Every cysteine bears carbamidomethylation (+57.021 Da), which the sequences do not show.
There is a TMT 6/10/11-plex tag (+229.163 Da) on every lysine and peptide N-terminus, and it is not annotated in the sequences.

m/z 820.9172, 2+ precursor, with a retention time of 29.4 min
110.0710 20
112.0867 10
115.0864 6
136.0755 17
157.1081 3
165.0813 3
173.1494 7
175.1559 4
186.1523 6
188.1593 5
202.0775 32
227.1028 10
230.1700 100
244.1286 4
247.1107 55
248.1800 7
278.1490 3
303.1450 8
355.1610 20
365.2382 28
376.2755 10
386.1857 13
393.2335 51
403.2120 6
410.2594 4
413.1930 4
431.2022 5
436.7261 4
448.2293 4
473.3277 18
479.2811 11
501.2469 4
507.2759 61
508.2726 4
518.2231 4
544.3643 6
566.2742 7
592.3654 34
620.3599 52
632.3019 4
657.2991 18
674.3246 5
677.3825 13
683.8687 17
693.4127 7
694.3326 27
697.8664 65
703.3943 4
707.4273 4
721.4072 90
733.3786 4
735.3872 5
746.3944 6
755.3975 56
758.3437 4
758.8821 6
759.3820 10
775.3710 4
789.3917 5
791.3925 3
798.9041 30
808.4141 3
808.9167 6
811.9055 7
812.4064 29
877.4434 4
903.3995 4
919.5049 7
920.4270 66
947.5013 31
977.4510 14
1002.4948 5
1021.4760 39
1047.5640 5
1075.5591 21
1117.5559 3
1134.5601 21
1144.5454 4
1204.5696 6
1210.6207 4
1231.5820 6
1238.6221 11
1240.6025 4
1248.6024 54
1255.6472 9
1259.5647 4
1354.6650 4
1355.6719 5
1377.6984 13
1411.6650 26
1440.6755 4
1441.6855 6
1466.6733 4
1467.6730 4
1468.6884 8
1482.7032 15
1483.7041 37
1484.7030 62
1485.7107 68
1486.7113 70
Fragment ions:
| m/z | ion |
|---|---|
| 247.1107 | y2 |
| 403.2120 | y3 |
| 566.2742 | y4 |
| 694.3326 | y5 |
| 920.4270 | y7 |
| 1021.4760 | y8 |
| 1134.5601 | y9 |
| 1248.6024 | y10 |
| 393.2335 | b1 |
| 507.2759 | b2 |
| 620.3599 | b3 |
| 721.4072 | b4 |
| 947.5013 | b6 |
| 1075.5591 | b7 |
| 1238.6221 | b8 |
| 697.8664 | b9 2+ |
| 746.3944 | b10 2+ |
| 386.1857 | y3-NH3 |
| 903.3995 | y7-NH3 |
| 1231.5820 | y10-NH3 |
| 703.3943 | b4-H2O |
| 1377.6984 | b9-NH3 |
| 365.2382 | a1 |
| 479.2811 | a2 |
| 592.3654 | a3 |
| 693.4127 | a4 |
| 919.5049 | a6 |
| 1047.5640 | a7 |
| 1210.6207 | a8 |
| 811.9055 | p-H2O 2+ |
| 812.4064 | p-NH3 2+ |
| 227.1028 | PE internal |
| 355.1610 | PEQ internal |
| 448.2293 | QYR internal |
| 518.2231 | PEQY internal |
| 674.3246 | PEQYR internal |
| 112.0867 | immonium R-NH3 |
| 136.0755 | immonium Y |
| 230.1700 | whole tag |
Candidates:
1) YNITPEQYRPM (confident, 99%)
Formula: C71[13C]4H114N17[15N]O21S
Bond coverage: 9 of 10
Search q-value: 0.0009
Residues whose order the peaks leave open: P5-E6

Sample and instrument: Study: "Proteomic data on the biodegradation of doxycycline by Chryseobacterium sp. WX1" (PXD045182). The sample under study is from Chryseobacterium sp. P567. Proteolysis: trypsin. Fragmentation was carried out by HCD, with Orbitrap Exploris 480 as the instrument.